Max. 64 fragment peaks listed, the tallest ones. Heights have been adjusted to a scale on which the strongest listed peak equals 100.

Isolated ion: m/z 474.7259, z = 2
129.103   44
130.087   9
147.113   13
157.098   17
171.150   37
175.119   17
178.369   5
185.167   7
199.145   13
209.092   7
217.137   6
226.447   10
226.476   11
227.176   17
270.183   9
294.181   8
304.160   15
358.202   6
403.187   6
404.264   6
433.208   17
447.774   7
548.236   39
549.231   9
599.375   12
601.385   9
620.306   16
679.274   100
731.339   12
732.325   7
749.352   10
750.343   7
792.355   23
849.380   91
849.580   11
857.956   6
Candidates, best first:
1) VGIMDEER (prob. 99%)
Modifications: none | Matched intensity: 58% | Bond coverage: 7 of 7 | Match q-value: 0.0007 | Stretches of unproven order: none
Labelled peaks:
y1	175.119
y2	304.160
y3	433.208
y4	548.236
y5	679.274
y6	792.355
y7	849.380
b2	157.098
b3	270.183
a2	129.103

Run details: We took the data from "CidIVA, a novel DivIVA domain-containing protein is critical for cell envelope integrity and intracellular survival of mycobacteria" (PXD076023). The sample: organism: Mycobacterium smegmatis; material: cell lysate immunoprecipitate; treatment: anti-FLAG pull-down; time: 12 h growth. Cleavage enzyme: trypsin. Spectra were acquired by HCD fragmentation; the instrument was orbitrap.